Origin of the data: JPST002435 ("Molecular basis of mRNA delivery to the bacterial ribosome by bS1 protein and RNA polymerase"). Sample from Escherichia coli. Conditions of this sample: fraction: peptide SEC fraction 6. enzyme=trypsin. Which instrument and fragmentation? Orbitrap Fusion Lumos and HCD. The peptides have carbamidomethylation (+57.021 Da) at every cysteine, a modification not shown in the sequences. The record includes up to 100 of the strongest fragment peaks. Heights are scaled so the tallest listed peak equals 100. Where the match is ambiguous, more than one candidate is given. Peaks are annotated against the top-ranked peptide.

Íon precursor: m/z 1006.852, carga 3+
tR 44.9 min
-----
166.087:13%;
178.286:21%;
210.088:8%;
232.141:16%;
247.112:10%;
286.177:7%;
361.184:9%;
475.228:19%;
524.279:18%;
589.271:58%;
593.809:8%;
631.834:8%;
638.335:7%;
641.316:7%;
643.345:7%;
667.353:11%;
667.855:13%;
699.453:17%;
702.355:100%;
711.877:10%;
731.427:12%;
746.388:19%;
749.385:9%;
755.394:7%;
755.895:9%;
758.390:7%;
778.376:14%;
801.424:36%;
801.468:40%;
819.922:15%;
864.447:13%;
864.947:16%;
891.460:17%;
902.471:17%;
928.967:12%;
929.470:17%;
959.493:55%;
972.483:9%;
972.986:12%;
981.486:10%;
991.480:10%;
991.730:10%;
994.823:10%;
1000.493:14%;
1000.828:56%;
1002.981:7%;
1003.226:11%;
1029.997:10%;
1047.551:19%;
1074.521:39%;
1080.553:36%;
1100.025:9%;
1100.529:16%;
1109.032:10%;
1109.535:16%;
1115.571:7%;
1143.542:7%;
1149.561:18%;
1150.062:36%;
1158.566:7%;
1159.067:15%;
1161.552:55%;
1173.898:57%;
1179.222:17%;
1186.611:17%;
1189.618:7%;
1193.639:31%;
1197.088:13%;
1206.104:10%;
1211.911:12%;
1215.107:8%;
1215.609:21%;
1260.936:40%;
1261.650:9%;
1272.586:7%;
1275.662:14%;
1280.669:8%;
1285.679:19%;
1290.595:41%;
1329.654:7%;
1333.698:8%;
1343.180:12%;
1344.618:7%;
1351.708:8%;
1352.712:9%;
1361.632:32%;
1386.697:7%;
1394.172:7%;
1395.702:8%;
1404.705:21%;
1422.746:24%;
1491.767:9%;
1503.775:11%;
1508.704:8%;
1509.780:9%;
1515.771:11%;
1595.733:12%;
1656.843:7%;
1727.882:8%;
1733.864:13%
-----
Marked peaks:
y5	641.316
y6 +H	778.376
y7 +L	891.460
y9 +GV	1047.551
y9^2	524.279
y11 +ID	1275.662
y11^2	638.335
y12 +E	1404.705
y13 +V	1503.775
y15 +TE	1733.864
y20^2	1109.535
b7	801.468
b10 +PGC	1115.571
b11 +A	1186.611
b11^2	593.809
b12 +V	1285.679
b12^2	643.345
b14 +TE	1515.771
b14^2	758.390
b22^2	1189.618
y20-H2O^2	1100.529
b14-H2O^2	749.385
p^2	1509.780
Proposed peptide: RILLSSMPGCAVTEVEIDGVLHE(+14.02)YSTK
Conf.: high, 85%
Chemical formula: C131H216N34O43S2 | Calculated monoisotopic mass: 3017.5202 Da | Intensity explained: 18% | Bond coverage: 11 of 26 | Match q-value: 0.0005